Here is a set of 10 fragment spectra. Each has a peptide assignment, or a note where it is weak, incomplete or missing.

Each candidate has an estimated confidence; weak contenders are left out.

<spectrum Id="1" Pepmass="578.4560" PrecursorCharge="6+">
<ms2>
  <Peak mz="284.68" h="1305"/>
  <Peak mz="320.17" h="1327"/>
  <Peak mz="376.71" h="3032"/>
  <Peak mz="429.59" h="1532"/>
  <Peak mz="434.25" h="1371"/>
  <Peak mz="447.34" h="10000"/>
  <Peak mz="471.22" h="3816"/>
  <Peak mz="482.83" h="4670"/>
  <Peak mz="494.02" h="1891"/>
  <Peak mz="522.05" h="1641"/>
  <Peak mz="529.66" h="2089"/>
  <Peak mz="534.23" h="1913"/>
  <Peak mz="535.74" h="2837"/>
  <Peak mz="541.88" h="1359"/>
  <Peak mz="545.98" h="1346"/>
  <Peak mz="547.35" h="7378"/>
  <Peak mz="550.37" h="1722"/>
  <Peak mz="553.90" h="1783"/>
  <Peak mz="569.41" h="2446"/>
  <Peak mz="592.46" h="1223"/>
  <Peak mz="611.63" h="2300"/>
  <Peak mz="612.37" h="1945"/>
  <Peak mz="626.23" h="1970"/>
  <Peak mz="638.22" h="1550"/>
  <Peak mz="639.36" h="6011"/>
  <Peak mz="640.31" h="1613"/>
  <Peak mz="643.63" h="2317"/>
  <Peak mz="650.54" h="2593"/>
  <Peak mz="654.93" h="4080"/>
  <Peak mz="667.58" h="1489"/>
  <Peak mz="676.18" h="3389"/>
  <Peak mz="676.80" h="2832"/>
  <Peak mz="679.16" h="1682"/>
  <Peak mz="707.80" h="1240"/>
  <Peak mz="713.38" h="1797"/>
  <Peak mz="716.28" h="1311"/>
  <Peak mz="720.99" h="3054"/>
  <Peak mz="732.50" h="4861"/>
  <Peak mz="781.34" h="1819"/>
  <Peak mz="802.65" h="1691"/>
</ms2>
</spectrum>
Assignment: no peptide assigned

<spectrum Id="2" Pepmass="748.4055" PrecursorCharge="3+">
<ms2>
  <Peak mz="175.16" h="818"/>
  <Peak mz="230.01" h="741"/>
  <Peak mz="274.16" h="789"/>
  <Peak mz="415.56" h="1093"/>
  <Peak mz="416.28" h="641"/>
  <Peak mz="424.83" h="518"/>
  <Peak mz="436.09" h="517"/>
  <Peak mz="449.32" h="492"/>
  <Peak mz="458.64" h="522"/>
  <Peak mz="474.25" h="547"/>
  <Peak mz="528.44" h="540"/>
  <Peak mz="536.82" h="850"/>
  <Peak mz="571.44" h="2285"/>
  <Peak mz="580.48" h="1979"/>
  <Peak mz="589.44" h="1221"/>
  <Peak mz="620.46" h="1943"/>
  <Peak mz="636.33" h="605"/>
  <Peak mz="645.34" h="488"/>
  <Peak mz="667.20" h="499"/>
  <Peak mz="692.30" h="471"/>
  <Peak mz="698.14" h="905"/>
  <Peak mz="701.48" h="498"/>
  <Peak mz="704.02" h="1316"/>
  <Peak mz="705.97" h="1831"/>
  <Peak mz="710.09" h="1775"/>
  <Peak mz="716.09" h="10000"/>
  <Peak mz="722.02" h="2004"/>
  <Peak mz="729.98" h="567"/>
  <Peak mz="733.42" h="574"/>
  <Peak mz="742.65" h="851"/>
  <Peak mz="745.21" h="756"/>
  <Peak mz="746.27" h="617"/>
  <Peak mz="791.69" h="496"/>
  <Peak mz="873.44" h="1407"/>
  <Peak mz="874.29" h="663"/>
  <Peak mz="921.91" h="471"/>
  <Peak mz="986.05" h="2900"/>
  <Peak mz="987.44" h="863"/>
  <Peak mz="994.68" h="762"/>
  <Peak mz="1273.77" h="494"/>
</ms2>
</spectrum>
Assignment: [TMT6plex]-K[TMT6plex]SSSLES[Phospho]LQTAVAEVR - 65%; or [TMT6plex]-K[TMT6plex]SSS[Phospho]LESLQTAVAEVR - 15%; or [TMT6plex]-K[TMT6plex]SS[Phospho]SLESLQTAVAEVR - 10%; or [TMT6plex]-K[TMT6plex]S[Phospho]SSLESLQTAVAEVR - 10%
Annotation, assuming the first: 175.16 y1 | 274.16 y2 | 424.83 b4++ | 474.25 y4 | 528.44 y10-H3PO4++ | 536.82 b6-H2O++ | 580.48 b7-H3PO4++ | 620.46 b7-H2O++ | 698.14 y12++ | 716.09 prec-H3PO4+++ | 742.65 prec-H2O+++ | 745.21 y7 | 873.44 y8 | 874.29 y8 M+1

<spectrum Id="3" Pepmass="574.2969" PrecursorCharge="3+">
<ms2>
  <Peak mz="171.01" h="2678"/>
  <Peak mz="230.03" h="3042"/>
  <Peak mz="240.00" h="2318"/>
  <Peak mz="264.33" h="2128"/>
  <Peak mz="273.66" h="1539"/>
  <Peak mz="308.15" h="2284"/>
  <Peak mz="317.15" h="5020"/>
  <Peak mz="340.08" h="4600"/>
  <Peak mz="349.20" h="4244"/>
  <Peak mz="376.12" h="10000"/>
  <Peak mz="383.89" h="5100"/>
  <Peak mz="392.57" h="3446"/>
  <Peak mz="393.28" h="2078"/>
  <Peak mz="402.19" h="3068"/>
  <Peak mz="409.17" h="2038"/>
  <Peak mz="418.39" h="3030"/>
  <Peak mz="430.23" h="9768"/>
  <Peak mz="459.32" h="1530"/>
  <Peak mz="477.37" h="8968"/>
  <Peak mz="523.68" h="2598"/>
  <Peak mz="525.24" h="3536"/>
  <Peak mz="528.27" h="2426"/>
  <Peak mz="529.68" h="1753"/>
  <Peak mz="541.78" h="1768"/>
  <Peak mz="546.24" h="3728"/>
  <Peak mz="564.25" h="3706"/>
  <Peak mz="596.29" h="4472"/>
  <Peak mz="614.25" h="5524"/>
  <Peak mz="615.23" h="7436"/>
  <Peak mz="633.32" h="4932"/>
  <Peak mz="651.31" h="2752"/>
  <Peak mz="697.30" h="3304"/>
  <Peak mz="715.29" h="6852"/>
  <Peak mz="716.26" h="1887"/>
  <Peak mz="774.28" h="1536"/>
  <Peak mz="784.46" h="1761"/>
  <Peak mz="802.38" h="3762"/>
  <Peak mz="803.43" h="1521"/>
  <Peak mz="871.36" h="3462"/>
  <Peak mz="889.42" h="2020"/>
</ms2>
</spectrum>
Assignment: [TMT6plex]-SLPSTSST[Phospho]SSTK[TMT6plex] - 55%; or [TMT6plex]-SLPSTSSTS[Phospho]STK[TMT6plex] - 25%; or [TMT6plex]-SLPSTSS[Phospho]TSSTK[TMT6plex] - 10%
Annotation, assuming the first: 264.33 b3++ | 317.15 b1 | 376.12 y1 | 402.19 a2 or b6++ | 430.23 b2 | 459.32 y2-H2O | 477.37 y2 | 541.78 prec-H3PO4+++ | 564.25 y3 | 596.29 b4-H2O | 614.25 b4 | 651.31 y4 | 697.30 b5-H2O | 715.29 b5 | 716.26 b5 M+1 | 784.46 b6-H2O | 802.38 b6 | 803.43 b6 M+1 | 889.42 b7

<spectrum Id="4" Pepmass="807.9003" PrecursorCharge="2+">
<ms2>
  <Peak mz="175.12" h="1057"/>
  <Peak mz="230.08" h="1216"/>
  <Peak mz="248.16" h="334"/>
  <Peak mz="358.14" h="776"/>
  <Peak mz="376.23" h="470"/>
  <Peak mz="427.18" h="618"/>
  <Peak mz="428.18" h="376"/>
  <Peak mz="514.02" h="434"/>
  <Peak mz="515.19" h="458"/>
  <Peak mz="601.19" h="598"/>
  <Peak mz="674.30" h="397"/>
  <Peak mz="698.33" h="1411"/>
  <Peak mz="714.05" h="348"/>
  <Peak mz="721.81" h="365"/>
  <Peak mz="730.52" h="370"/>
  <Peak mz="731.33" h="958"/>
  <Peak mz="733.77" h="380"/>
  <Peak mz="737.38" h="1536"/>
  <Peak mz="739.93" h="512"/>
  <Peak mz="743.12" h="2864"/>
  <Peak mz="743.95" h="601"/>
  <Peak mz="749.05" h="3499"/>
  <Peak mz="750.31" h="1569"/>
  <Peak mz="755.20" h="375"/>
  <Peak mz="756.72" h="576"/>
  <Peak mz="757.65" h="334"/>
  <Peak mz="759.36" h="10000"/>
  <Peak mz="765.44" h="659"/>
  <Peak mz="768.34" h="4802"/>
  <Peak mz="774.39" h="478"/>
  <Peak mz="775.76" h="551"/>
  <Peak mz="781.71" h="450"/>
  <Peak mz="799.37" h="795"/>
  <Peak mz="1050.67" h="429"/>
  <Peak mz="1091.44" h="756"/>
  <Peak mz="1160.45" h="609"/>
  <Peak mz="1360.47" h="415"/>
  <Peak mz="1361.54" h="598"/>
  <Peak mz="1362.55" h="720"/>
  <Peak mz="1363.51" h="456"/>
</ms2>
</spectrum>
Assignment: [TMT6plex]-QSS[Phospho]SEISLAVER - 35%; or [TMT6plex]-QS[Phospho]SSEISLAVER - 25%; or [TMT6plex]-QSSS[Phospho]EISLAVER - 20%; or [TMT6plex]-QSSSEIS[Phospho]LAVER - 10%
Annotation, assuming the first: 175.12 y1 | 358.14 b1 | 427.18 b2-H2O | 601.19 b4-H3PO4 | 674.30 y6 | 730.52 b5-H3PO4 | 759.36 prec-H3PO4++

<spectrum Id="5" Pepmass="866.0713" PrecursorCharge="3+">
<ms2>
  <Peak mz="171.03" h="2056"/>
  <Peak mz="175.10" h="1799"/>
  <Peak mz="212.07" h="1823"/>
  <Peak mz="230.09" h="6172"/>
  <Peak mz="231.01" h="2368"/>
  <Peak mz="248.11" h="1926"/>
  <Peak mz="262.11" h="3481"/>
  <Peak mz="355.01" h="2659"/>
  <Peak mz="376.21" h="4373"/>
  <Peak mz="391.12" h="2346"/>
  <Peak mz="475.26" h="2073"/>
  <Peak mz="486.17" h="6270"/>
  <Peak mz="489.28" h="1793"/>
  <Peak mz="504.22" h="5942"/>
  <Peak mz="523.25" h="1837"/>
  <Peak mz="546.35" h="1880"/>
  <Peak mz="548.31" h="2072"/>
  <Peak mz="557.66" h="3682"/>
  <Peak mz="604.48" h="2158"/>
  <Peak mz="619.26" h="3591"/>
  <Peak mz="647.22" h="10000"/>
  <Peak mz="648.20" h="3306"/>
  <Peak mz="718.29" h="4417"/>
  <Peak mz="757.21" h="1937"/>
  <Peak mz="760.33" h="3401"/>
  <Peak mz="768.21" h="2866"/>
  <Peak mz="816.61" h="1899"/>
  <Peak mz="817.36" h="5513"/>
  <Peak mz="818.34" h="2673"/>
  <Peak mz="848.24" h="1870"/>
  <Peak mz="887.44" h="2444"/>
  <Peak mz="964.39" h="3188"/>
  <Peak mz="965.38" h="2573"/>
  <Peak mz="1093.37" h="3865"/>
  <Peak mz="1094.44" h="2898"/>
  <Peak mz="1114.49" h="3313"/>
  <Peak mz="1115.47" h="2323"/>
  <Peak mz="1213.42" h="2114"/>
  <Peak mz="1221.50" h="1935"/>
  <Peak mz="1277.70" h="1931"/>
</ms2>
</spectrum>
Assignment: [TMT6plex]-ASSGDIGS[Phospho]LDYQEFVVDIESR - 99%
Mods: a TMT 6/10/11-plex tag on the N-terminus and phosphorylation on S8
Chemical formula: C106[13C]4H172N26[15N]O43P
Monoisotopic mass: 2595.1944 Da
Precursor mass error: -0.9 ppm
Order taken from the database: A1-S3, G4-D5, G7-Y11, F14-V15
Annotation: 175.10 y1 | 262.11 y2 | 391.12 y3 | 475.26 b3 | 486.17 y4-H2O | 504.22 y4 | 557.66 b10-H3PO4++ | 619.26 y5 | 647.22 b5 | 648.20 b5 M+1 | 718.29 y6 | 760.33 b6 | 768.21 b13-H3PO4++ | 816.61 b13++ | 817.36 y7 or b7 | 964.39 y8 | 1093.37 y9 | 1094.44 y9 M+1 | 1114.49 b10-H3PO4 | 1115.47 b10-H3PO4 M+1 | 1221.50 y10

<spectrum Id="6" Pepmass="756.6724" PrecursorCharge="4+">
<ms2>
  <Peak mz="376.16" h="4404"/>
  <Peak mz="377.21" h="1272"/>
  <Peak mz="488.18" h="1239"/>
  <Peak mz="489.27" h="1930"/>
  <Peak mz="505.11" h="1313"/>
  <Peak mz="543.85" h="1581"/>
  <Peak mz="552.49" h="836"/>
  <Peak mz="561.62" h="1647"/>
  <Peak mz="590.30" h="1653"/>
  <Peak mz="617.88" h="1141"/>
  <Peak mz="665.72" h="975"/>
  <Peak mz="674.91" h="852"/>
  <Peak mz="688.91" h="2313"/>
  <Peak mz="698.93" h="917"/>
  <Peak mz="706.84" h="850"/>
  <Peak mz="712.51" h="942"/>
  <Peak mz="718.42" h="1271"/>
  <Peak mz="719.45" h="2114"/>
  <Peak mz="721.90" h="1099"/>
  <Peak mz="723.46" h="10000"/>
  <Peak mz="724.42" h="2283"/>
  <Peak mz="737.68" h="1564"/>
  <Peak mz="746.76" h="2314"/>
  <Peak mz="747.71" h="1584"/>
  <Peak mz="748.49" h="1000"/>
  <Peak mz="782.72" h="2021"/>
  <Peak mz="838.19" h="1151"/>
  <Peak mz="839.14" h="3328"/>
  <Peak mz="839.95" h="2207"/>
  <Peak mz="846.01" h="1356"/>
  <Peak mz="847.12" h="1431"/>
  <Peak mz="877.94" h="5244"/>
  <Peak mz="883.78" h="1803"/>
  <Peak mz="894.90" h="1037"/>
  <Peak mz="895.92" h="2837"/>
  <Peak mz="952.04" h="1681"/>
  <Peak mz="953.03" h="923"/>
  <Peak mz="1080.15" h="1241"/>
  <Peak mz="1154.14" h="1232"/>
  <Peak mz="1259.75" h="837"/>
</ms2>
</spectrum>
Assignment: not identified

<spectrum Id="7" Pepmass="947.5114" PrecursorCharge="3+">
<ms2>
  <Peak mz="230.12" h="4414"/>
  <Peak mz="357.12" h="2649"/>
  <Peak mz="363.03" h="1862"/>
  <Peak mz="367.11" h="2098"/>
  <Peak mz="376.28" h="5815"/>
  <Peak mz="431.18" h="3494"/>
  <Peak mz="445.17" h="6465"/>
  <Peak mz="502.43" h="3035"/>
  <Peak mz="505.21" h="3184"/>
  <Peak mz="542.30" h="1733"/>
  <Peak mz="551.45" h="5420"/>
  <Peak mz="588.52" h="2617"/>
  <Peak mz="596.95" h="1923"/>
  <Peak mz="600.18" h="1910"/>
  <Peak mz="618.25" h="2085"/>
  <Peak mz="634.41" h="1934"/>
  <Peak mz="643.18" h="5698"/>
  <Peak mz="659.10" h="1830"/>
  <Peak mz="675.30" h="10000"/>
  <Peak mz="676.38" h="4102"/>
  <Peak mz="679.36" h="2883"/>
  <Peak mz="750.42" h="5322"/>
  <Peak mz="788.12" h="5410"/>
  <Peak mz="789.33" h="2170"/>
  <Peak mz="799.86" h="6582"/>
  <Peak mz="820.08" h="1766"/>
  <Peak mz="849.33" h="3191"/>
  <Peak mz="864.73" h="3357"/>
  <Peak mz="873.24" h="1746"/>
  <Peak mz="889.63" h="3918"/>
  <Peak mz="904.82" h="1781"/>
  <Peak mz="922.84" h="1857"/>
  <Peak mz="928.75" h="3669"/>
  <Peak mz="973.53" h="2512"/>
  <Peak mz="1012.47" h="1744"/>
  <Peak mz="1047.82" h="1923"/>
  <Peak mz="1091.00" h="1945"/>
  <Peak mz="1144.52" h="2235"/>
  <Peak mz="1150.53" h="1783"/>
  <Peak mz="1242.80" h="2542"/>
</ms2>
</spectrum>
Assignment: [TMT6plex]-ASRYS[Phospho]IPDLAVDVEQVIGLEK[TMT6plex] - 70%; or [TMT6plex]-AS[Phospho]RYSIPDLAVDVEQVIGLEK[TMT6plex] - 25%
Annotation, assuming the first: 376.28 y1 | 445.17 b6-H3PO4++ | 505.21 y2 | 551.45 b8-H3PO4++ | 600.18 b8++ or y3-H2O | 618.25 y3 | 643.18 b10-H3PO4++ | 675.30 y4 | 676.38 y4 M+1 | 750.42 b12-H3PO4++ | 788.12 y5 | 799.86 b13-H3PO4++ or b12++ | 849.33 b13++ | 864.73 b14-H3PO4++ | 904.82 b14-NH3++ or b14-H2O++ | 928.75 b15-H3PO4++ | 1144.52 y8

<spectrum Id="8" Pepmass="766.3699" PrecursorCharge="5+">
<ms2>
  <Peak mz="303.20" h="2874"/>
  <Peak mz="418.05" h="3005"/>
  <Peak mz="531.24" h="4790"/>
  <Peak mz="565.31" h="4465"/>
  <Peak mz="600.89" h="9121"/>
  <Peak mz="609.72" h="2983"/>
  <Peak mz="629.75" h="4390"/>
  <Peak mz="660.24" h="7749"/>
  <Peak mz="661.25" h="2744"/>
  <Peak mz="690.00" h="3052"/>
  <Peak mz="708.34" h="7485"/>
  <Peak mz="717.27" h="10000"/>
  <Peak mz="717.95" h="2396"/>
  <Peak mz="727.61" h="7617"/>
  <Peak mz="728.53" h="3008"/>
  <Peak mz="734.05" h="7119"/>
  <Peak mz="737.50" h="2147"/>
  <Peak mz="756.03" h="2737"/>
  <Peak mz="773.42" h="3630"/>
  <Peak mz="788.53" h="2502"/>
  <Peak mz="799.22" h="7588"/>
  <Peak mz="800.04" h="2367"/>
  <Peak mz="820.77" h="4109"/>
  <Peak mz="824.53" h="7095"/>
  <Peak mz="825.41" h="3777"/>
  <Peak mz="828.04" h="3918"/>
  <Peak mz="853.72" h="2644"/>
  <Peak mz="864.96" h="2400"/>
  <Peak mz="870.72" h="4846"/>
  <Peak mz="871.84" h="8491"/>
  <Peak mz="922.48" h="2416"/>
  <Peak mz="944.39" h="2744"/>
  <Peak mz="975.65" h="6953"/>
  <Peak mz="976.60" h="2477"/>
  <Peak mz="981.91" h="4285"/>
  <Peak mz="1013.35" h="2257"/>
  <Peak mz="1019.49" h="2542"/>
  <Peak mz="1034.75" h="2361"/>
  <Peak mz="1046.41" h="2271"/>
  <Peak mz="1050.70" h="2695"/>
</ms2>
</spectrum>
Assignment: not identified

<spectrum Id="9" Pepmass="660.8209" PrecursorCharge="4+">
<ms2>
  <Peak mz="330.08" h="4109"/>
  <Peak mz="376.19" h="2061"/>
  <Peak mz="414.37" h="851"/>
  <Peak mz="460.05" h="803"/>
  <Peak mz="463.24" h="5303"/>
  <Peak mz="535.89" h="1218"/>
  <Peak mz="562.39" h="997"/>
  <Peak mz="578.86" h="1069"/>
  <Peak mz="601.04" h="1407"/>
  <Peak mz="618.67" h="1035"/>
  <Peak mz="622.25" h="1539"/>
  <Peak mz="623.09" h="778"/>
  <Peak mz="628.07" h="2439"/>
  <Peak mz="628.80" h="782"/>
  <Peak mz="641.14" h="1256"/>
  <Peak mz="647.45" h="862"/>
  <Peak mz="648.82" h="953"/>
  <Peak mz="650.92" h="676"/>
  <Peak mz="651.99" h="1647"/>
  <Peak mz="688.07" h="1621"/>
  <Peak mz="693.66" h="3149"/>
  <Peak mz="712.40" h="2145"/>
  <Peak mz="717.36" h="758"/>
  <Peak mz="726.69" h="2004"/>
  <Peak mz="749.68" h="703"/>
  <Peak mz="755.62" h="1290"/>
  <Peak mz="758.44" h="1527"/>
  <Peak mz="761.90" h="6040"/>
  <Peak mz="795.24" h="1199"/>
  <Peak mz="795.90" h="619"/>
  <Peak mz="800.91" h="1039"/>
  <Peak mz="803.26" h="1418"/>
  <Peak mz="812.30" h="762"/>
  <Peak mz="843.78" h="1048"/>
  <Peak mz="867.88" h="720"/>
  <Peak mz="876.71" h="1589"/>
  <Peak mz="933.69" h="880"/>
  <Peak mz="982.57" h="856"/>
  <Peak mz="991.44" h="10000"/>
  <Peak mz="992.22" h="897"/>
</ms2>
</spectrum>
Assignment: [TMT6plex]-AVSM[Oxidation]HEVNT[Phospho]EVTENDPVSK[TMT6plex] - 50%; or [TMT6plex]-AVS[Phospho]M[Oxidation]HEVNTEVTENDPVSK[TMT6plex] - 45%
Annotation, assuming the first: 330.08 y4++ | 376.19 y1 | 463.24 y2 | 562.39 y3 | 712.40 b10++ | 761.90 b11++ | 867.88 b13-H2O++ | 876.71 b13++ | 991.44 b15++

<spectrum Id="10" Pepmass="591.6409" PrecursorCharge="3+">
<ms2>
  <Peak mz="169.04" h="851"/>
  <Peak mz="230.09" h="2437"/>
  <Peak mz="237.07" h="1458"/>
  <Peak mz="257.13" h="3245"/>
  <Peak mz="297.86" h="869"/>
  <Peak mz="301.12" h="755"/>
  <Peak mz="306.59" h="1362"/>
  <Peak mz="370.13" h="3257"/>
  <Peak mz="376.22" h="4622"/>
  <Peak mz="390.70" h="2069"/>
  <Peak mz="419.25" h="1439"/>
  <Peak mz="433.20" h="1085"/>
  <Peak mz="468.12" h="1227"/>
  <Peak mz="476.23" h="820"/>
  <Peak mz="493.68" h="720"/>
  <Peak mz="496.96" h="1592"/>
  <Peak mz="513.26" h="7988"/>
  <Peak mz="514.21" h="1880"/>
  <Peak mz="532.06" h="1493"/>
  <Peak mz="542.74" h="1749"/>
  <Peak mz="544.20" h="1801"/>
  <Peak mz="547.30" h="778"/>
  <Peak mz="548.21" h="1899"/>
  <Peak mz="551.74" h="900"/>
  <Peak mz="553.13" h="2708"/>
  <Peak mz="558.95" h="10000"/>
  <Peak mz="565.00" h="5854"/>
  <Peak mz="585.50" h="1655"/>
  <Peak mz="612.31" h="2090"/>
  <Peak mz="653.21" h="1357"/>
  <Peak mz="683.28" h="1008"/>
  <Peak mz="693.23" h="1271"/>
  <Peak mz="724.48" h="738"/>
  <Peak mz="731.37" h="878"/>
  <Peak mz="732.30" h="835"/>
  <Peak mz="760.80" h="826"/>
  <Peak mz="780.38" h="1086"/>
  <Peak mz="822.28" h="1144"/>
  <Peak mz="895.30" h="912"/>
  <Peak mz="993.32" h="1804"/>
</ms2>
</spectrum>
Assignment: [TMT6plex]-AS[Phospho]PQENGPAVHK[TMT6plex] - 99%
Mods: a TMT 6/10/11-plex tag on the N-terminus, phosphorylation on S2 and a TMT 6/10/11-plex tag on K12
Chemical formula: C68[13C]8H124N19[15N]2O25P
Monoisotopic mass: 1771.9024 Da
Precursor mass error: -0.9 ppm
Order taken from the database: none
Annotation: 257.13 y2++ | 301.12 b1 | 306.59 y3++ | 370.13 b2-H3PO4 | 376.22 y1 | 390.70 y5++ | 419.25 y6++ | 468.12 b2 | 476.23 y7++ | 496.96 b8-H3PO4++ or b7++ | 513.26 y2 | 514.21 y2 M+1 | 547.30 b3-H2O | 558.95 prec-H3PO4+++ | 565.00 b3 | 612.31 y3 | 653.21 y10++ | 683.28 y4 | 693.23 b4 | 724.48 b5-H3PO4 | 780.38 y5 | 822.28 b5 | 895.30 b7-H3PO4 | 993.32 b7

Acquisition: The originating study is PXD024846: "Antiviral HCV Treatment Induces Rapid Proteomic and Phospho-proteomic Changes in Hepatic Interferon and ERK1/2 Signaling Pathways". The sample was prepared from Homo sapiens. Lysates reduced, alkylated, methanol/chloroform precipitated, LysC/trypsin digested, TMT10plex labelled, pooled; Fe-NTA phosphopeptide enrichment; nanoLC C18 Orbitrap, SPS-MS3 (HCD) and a second HCD-MS2 ion-trap analysis. Recorded on Orbitrap Fusion. Fragment tolerance: 0.5 m/z.